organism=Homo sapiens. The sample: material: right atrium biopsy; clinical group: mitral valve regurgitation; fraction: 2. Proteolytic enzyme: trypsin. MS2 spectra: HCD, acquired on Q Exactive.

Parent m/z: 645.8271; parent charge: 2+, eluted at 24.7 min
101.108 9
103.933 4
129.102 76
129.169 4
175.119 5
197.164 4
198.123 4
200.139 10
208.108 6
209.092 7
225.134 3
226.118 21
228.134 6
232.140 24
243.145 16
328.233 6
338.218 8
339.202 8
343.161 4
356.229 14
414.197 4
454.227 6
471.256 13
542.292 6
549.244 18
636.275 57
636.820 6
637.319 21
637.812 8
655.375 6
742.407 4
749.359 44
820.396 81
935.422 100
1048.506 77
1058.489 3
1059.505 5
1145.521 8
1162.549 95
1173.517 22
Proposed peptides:
#1 KNIDALSGMEGR, 99%
Modifications: none
Elemental formula: C52H91N17O19S
Monoisotopic mass: 1289.6398 Da
Precursor error: -0.1 ppm
Matched intensity: 80%
Backbone bonds with an ion: 9 of 11
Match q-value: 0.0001
Source protein: Troponin I, cardiac muscle (TNNI3, P19429)
Position in protein: 193-204
Organism: Homo sapiens
Neutral mass: 1289.640 Da
Assigned peaks: 935.422: y9; 1162.549: y11; 820.396: y8; 1048.506: y10; 636.275: y6; 749.359: y7; 232.140: y2; 226.118: b2-17; 549.244: y5; 243.145: b2; 356.229: b3; 471.256: b4; 200.139: internal NI-28; 101.108: a1; 338.218: b3-18; 1145.521: y11-17; 339.202: b3-17; 328.233: a3; 655.375: b6; 542.292: b5; 228.134: internal NI; 454.227: b4-17; 636.820: precursor-18^2; 175.119: y1; 1059.505: b10; 343.161: internal NID; 414.197: internal NIDA; 742.407: b7; 225.134: b2-18